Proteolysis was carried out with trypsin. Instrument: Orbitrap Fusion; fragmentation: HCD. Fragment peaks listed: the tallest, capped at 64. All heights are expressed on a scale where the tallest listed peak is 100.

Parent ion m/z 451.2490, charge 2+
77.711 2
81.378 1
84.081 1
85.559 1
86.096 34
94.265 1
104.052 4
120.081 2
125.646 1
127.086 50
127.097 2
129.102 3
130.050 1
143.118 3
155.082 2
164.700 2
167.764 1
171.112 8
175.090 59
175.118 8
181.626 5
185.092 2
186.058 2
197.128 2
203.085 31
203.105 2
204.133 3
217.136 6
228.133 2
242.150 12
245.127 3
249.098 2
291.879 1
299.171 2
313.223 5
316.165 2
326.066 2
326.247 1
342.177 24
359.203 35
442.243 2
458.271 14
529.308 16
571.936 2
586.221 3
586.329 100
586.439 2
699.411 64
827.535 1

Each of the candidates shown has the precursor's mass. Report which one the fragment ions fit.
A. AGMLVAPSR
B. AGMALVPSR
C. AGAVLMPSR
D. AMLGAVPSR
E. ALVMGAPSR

D, AMLGAVPSR. Ion types: b and y; matched: 3 for A, 3 for B, 3 for C, 8 for D and 2 for E.

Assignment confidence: 99%
Marked peaks: 86.096 Imm-L/I | 104.052 Imm-M | 143.118 internal-LG-CO | 171.112 internal-LG | 175.090 a2 | 175.118 y1 | 185.092 internal-PS | 197.128 internal-VP | 203.085 b2 | 228.133 internal-GAV | 242.150 internal-LGA | 245.127 y2-NH3 | 316.165 b3 | 342.177 y3-NH3 | 359.203 y3 | 442.243 precursor-H2O²⁺ | 458.271 y4 | 529.308 y5 | 586.329 y6 | 699.411 y7